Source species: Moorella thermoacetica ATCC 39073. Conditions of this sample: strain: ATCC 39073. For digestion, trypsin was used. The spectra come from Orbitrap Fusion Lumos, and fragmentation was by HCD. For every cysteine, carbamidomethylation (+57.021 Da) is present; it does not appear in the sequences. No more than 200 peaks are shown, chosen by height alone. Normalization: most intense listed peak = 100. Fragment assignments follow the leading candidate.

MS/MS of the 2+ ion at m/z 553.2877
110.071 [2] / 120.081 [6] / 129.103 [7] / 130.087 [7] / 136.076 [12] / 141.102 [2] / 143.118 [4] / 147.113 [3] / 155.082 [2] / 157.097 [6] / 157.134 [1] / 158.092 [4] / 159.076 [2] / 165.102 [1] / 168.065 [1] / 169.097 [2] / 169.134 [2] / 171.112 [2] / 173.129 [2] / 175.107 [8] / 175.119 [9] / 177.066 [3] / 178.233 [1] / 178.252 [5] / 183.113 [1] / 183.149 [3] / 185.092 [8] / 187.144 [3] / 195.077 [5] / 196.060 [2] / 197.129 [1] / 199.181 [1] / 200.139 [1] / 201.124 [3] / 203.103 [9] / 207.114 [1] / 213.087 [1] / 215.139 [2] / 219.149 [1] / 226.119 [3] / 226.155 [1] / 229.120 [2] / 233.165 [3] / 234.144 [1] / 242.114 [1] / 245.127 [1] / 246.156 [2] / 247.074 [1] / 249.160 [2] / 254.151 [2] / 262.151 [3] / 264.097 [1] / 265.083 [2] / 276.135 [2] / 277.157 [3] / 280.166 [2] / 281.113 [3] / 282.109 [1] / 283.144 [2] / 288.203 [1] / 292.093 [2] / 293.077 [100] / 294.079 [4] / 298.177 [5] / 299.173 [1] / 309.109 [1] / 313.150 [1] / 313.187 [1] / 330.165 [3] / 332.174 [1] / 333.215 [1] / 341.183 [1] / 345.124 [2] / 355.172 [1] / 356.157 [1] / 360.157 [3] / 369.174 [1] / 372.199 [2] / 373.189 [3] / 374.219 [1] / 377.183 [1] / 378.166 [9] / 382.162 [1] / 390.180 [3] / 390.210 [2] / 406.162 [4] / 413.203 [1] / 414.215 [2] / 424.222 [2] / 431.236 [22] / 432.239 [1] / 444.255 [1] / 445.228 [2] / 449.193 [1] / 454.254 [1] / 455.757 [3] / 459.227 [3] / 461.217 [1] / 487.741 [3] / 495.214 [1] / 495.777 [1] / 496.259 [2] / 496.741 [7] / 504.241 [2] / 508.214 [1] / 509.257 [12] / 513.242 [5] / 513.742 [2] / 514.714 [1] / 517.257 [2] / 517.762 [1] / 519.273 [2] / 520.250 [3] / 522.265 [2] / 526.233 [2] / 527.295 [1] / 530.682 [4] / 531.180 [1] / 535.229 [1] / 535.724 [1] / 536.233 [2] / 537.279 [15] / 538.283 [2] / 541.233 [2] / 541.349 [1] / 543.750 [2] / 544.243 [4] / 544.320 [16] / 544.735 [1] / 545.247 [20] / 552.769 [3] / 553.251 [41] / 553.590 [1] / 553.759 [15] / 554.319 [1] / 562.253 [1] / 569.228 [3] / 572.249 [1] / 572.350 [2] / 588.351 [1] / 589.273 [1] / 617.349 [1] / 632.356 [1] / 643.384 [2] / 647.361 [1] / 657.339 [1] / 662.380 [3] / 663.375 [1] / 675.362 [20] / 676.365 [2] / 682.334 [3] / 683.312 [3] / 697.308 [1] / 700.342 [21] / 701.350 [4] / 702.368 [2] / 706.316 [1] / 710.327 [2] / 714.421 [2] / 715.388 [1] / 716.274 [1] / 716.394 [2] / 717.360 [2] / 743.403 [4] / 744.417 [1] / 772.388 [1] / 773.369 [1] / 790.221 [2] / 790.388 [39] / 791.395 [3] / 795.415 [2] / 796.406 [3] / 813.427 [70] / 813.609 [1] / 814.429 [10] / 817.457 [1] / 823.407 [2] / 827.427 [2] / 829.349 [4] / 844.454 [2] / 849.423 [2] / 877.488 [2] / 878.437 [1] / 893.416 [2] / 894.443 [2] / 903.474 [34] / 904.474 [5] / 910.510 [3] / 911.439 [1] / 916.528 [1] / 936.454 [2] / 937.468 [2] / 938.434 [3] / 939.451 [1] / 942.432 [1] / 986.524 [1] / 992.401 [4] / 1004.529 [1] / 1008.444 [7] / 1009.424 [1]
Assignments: y1-NH3 = 158.09 | a2 = 175.11 | y1 = 175.12 | b2-H2O = 185.09 | b2 = 203.10 | y2 = 246.16 | b3-H2O = 298.18 | LGQ internal = 299.17 | TLD internal = 330.17 | LDM internal = 360.16 | y3 = 374.22 | b4-H2O = 413.20 | y4-NH3 = 414.22 | y4 = 431.24 | y4 iso1 = 432.24 | y5-NH3 = 527.30 | b5-H2O = 544.24 | y5 = 544.32 | b5 = 562.25 | y6 = 675.36 | y6 iso1 = 676.37 | y7-NH3 = 773.37 | y7 = 790.39 | y7 iso1 = 791.40 | y8 = 903.47 | y8 iso1 = 904.47 | y9 = 1004.53
Best candidate: TTLDMLGQAR
Estimated confidence: 99%
Precursor mass error: +1.0 ppm
Share of listed intensity explained: 24%
Cleavages seen: 9 of 9
Measured neutral mass: 1104.561 Da